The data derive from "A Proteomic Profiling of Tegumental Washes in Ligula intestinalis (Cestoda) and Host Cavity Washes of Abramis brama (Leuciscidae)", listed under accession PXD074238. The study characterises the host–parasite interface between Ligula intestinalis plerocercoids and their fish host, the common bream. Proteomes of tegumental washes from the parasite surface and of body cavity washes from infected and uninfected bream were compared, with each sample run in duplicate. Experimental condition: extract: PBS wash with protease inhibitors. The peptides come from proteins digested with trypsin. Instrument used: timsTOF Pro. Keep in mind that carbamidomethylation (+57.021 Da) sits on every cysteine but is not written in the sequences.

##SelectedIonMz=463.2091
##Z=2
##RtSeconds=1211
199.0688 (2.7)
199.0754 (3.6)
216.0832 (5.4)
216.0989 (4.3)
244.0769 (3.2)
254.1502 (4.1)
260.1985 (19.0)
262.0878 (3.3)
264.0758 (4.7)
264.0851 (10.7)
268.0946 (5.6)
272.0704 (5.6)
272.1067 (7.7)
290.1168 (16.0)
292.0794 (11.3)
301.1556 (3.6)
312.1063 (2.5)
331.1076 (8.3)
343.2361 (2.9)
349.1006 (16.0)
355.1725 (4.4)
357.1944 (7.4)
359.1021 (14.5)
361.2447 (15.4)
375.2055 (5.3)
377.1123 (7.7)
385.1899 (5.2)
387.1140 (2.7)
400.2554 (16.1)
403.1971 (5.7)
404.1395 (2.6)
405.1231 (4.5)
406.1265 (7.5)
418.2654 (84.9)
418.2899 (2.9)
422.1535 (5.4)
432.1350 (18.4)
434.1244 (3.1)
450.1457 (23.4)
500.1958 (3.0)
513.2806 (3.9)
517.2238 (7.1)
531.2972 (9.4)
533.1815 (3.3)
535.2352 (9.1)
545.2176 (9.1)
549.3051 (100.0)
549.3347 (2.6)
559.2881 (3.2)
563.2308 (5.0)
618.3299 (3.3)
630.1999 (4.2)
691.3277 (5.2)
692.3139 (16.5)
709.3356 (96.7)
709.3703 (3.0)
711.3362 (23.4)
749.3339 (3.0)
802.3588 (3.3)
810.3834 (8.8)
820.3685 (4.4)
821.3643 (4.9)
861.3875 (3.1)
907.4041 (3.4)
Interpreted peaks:
260.1985,y2
361.2447,y3
418.2654,y4
549.3051,y5
709.3356,y6
355.1725,y6 2+
810.3834,y7
377.1123,b3
343.2361,y3-H2O
400.2554,y4-H2O
531.2972,y5-H2O
691.3277,y6-H2O
692.3139,y6-NH3
199.0688,b2-H2O
359.1021,b3-H2O
244.0769,internal TC-H2O
262.0878,internal TC
264.0851,internal CM-CO
272.1067,internal MGT-H2O
290.1168,internal MGT
292.0794,internal CM
349.1006,internal CMG
450.1457,internal TCMG
Sequences that fit:
1) DTCMGTLK (99%)
Chemical formula: C36H64N10O14S2; Intensity explained: 69%; Cleavages seen: 6 of 7; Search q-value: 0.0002